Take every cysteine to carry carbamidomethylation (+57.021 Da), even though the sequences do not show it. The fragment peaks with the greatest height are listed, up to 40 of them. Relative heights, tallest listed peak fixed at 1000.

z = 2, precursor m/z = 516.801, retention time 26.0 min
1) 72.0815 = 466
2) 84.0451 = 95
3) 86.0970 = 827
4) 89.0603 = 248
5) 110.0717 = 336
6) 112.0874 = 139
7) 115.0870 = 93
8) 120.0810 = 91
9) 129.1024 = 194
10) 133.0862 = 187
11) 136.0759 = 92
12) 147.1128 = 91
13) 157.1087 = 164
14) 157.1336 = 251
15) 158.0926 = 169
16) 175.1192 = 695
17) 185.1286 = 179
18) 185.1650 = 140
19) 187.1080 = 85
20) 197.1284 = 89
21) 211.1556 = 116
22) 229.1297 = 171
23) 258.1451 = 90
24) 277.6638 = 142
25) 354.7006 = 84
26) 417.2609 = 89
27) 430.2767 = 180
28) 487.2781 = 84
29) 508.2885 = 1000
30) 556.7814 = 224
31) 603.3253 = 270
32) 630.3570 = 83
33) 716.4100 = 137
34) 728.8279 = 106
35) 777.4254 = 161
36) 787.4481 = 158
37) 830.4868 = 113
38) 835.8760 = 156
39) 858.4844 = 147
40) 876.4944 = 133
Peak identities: {"508.2885": "prec-NH3++", "86.0970": "immonium L/I", "175.1192": "y1", "72.0815": "immonium V", "603.3253": "b5", "157.1336": "internal IA-CO", "430.2767": "y4", "185.1286": "internal IA", "229.1297": "y2-NH3", "158.0926": "y1-NH3", "157.1087": "y1-H2O", "777.4254": "y7", "787.4481": "b7", "858.4844": "b8", "112.0874": "immonium R-NH3", "716.4100": "b6", "876.4944": "y8", "830.4868": "a8", "84.0451": "immonium E-H2O", "120.0810": "immonium F", "630.3570": "y6"}
Candidates:
1. RVFAEIAAR - confident, 99%
PTMs: none
Chemical formula: C46H77N15O12
Share of listed intensity explained: 68%
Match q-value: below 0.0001
Protein match: Cyclohexanol dehydrogenase (H16_B0601, Q0K3M6)
Protein positions: 78-86
Species: Cupriavidus necator
Measured neutral mass: 1031.587 Da
Order taken from the database: A4-E5

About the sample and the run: Biological source: Cupriavidus necator H16. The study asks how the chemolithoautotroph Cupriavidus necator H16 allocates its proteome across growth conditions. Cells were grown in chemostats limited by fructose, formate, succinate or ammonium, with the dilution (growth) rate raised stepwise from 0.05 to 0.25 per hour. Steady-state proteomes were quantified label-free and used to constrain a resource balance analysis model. Experimental condition: strain: H16 (DSM 428); genome: GCA_000009285.2; material: whole cells; setting: chemostat steady state; medium: minimal medium, ammonium limitation (fructose carbon source); dilution rate: 0.20 per hour. Protease used: trypsin. How were the spectra acquired? On Q Exactive HF, using HCD.